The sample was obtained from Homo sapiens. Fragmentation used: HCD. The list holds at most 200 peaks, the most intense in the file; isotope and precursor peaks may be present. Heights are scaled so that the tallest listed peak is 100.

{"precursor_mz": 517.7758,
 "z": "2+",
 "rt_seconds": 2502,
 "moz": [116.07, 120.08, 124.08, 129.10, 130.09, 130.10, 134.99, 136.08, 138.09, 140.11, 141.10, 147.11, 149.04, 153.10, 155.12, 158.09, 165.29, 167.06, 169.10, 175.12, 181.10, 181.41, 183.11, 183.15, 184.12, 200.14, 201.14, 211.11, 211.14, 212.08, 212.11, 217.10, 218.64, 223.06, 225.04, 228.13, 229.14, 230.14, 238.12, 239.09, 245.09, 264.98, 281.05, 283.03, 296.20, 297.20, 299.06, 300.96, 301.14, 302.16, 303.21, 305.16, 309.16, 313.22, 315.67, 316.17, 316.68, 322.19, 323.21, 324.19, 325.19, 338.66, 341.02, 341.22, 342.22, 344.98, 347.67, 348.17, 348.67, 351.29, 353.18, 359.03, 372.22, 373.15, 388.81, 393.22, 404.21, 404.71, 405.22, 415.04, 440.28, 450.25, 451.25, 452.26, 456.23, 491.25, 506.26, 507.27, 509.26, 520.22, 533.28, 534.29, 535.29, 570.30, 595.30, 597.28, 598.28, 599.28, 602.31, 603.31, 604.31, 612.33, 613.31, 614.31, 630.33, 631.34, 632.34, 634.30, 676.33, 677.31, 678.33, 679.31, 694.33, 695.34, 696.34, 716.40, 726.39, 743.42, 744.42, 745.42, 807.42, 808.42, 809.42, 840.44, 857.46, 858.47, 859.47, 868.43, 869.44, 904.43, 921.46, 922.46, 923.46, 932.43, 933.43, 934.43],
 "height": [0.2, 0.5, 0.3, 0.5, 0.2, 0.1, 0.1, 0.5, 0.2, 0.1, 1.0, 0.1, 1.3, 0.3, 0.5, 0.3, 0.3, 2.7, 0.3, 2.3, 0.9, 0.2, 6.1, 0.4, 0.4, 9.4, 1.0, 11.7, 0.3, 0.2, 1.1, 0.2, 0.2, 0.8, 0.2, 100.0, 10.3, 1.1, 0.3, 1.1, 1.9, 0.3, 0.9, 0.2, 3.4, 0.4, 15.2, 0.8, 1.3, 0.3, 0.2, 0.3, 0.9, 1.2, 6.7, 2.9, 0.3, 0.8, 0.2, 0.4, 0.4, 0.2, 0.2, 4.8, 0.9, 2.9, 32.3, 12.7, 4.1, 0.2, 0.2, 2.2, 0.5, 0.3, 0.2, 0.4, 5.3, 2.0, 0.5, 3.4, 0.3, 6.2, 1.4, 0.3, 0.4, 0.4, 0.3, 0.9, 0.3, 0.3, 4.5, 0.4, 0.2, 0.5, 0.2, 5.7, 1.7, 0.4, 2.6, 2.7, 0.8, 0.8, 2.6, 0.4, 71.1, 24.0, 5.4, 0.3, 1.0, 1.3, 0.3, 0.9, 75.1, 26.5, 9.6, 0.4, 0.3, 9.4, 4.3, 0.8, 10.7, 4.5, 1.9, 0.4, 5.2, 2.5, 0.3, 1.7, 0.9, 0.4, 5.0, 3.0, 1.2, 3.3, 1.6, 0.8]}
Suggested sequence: INIPM[+15.9949]GAFR
Certainty: 0.99
PTMs: oxidation on M5; Cleavages seen: 8 of 8; Protein: Small muscular protein (SMPX, Q9UHP9); Position in protein: 18-26; Neutral mass: 1033.537 Da; Residues the ladder does not order: none
Fragment ions:
  175.12 y1
  322.19 y2
  393.22 y3
  450.25 y4
  597.28 y5
  694.33 y6
  347.67 y6(2+)
  807.42 y7
  404.21 y7(2+)
  921.46 y8
  228.13 b2
  341.22 b3
  158.09 y1-17
  305.16 y2-17
  533.28 y5-64
  630.33 y6-64
  677.31 y6-17
  315.67 y6-64(2+)
  743.42 y7-64
  372.22 y7-64(2+)
  857.46 y8-64
  904.43 y8-17
  211.11 b2-17
  323.21 b3-18
  324.19 b3-17
  200.14 a2
  313.22 a3
  509.26 p-17(2+)
  217.10 internal PM[+15.9949]-28
  245.09 internal PM[+15.9949]
  325.19 internal NIP
  520.22 internal PM[+15.9949]GAF
  120.08 immonium F
  201.14 a2 13C
  212.11 b2-17 13C
  229.14 b2 13C
  230.14 b2 13C2
  316.17 y6-64(2+) 13C
  316.68 y6-64(2+) 13C2
  342.22 b3 13C
  348.17 y6(2+) 13C
  348.67 y6(2+) 13C2
  404.71 y7(2+) 13C
  405.22 y7(2+) 13C2
  451.25 y4 13C
  452.26 y4 13C2
  534.29 y5-64 13C
  535.29 y5-64 13C2
  598.28 y5 13C
  599.28 y5 13C2
  631.34 y6-64 13C
  632.34 y6-64 13C2
  695.34 y6 13C
  696.34 y6 13C2
  744.42 y7-64 13C
  745.42 y7-64 13C2
  808.42 y7 13C
  809.42 y7 13C2
  858.47 y8-64 13C
  859.47 y8-64 13C2
  922.46 y8 13C